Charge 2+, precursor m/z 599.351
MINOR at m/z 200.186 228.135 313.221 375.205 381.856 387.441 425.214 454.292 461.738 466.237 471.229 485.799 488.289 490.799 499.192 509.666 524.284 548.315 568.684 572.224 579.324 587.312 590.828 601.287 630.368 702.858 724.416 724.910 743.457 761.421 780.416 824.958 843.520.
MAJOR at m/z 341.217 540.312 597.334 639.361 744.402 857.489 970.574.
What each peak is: 540.312 is y6, 597.334 is y7 +G, 744.402 is y8 +F, 857.489 is y9 +L, 970.574 is y10 +I, 228.135 is b2 +NL, 341.217 is b3 +I, 313.221 is a3
Likeliest peptide: NLILFGPPAAGK, high
Monoisotopic mass: 1196.6917 Da
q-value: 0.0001
Protein: Adenylate kinase (adk, B8H4F5)
Protein's organism: Caulobacter vibrioides
Neutral mass: 1196.687 Da

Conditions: Sample species: Caulobacter vibrioides NA1000. Experimental condition: strain: NA1000; material: whole cells. The proteins had been digested by trypsin. The measurements were made on timsTOF Pro.